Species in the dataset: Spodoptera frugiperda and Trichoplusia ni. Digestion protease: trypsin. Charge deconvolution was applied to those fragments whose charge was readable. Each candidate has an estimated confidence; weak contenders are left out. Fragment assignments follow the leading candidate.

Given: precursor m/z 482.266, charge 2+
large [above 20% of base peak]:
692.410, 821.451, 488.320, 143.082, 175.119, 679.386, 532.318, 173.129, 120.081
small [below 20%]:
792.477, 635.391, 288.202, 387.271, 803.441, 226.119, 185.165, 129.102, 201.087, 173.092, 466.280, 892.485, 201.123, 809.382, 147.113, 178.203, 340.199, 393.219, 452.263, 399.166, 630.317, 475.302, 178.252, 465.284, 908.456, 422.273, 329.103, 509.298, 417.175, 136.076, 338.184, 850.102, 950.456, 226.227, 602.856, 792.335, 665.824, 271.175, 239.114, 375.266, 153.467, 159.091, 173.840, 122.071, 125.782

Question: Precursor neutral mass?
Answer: 962.517 Da, calculated as (m/z − 1.00728) × 2.

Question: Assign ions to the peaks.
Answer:
m/z 175.119: y(1)
m/z 288.202: y(2)
m/z 387.271: y(3)
m/z 488.320: y(4)
m/z 635.391: y(5)
m/z 692.410: y(6)
m/z 821.451: y(7)
m/z 892.485: y(8)
m/z 143.082: b(2)
m/z 271.175: y(2)-NH3
m/z 803.441: y(7)-H2O
m/z 173.092: internal AE-CO
m/z 173.129: internal TV-CO
m/z 201.087: internal AE
m/z 201.123: internal TV
m/z 120.081: F immonium

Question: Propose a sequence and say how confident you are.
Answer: AAEGFTVIR [0.99]

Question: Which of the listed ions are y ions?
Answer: y1, y2, y3, y4, y5, y6, y7 and y8.